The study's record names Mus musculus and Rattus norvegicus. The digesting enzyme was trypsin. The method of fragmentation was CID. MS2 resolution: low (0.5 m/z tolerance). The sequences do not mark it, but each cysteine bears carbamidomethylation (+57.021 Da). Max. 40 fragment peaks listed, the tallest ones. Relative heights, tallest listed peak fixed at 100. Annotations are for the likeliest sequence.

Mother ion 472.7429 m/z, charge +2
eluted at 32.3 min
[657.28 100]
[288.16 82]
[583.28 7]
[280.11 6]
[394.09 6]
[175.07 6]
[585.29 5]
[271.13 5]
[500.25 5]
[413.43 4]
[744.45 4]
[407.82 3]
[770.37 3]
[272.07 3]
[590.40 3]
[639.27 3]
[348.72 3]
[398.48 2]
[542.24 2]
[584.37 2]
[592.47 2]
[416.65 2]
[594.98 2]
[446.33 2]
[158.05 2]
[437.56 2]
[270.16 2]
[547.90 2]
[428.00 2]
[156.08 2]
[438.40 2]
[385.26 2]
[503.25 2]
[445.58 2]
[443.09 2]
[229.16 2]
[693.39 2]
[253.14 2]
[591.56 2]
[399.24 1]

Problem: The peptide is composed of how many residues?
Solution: It has 10 residues.

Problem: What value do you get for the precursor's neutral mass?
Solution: (m/z − 1.00728) × 2 = 943.471 Da.

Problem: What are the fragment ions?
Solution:
175.07: y1
288.16: y2 or b3
542.24: y6-H2O
657.28: y7 or b8
744.45: y8
770.37: b9

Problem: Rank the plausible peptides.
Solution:
* EASPGASGLR (prob. 90%)